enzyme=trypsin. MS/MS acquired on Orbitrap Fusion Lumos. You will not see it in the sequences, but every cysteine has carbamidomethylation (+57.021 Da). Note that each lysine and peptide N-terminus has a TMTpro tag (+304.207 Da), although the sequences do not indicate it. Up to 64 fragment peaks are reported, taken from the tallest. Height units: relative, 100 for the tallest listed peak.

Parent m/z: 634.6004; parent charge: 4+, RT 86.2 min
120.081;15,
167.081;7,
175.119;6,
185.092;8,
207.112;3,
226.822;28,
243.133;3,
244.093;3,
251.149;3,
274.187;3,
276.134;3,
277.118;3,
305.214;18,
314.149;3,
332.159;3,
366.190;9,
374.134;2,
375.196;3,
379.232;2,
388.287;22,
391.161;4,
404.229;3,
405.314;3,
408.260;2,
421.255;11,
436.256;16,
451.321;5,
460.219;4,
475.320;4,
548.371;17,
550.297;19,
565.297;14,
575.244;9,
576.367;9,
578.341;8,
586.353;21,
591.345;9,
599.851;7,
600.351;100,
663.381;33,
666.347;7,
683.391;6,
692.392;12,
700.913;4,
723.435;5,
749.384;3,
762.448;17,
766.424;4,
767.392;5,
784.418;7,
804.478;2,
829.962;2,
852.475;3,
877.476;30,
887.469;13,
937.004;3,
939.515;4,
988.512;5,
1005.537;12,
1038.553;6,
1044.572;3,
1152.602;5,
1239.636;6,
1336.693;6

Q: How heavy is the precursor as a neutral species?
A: In daltons, 2534.372, from (m/z − 1.00728) × 4.

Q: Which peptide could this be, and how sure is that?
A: METTKPSFQDVLEFVR, probability 0.99

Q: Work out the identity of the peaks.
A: 120.081 (imm. F); 167.081 (internal-PS-18); 175.119 (y1); 185.092 (internal-PS); 243.133 (internal-LE); 244.093 (internal-QD); 274.187 (y2); 276.134 (internal-FQ); 277.118 (internal-EF); 305.214 (cleaved tag); 314.149 (internal-PSF-18); 332.159 (internal-PSF); 391.161 (internal-FQD); 404.229 (y3-17); 408.260 (a1); 421.255 (y3); 436.256 (b1); 460.219 (internal-PSFQ); 550.297 (y4); 565.297 (b2); 575.244 (internal-PSFQD); 591.345 (b5-18^2); 600.351 (b5^2); 663.381 (y5); 666.347 (b3); 683.391 (b7-18^2); 692.392 (b7^2); 749.384 (b4-18); 762.448 (y6); 767.392 (b4); 829.962 (b9^2); 877.476 (y7); 887.469 (b10^2); 937.004 (b11^2); 988.512 (y8-17); 1005.537 (y8); 1152.602 (y9); 1239.636 (y10); 1336.693 (y11)

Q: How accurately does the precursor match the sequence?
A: The computed m/z is 634.5998; the error is therefore +1.0 ppm.

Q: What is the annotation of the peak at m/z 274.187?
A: mz=274.187; ion=y2; description=the last 2 residues (VR), charge 1+

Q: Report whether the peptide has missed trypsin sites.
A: Count: 0.